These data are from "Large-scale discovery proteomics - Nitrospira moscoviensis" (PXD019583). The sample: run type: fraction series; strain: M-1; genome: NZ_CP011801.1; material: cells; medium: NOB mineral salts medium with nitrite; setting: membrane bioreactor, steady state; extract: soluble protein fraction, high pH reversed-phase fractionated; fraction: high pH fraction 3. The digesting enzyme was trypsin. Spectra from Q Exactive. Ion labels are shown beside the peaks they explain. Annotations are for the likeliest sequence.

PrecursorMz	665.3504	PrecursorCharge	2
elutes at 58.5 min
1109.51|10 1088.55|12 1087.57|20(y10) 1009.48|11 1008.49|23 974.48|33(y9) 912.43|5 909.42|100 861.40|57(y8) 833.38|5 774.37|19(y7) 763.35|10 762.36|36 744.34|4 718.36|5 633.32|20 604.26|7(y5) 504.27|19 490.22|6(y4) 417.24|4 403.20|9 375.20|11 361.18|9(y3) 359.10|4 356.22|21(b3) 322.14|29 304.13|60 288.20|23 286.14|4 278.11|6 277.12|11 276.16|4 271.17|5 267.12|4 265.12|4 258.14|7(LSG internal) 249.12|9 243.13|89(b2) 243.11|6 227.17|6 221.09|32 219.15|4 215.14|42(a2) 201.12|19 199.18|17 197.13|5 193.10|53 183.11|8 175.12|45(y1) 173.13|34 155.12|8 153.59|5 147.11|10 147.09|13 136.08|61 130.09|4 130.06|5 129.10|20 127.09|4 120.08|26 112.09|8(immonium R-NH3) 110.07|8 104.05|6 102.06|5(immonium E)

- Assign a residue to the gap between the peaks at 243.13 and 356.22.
  The interval measures 113.09 and matches leucine or isoleucine (L/I), residue mass 113.08.

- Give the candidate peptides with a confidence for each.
  #1 IEILSGLNEGER (99%)
Likely interfering peptide: GYTVFEESELR (2+), giving b2 = 221.09; y2 = 288.20; b3 = 322.14; y3 = 417.24; y4 = 504.27; y5 = 633.32; y6 = 762.36; y7 = 909.42; y8 = 1008.49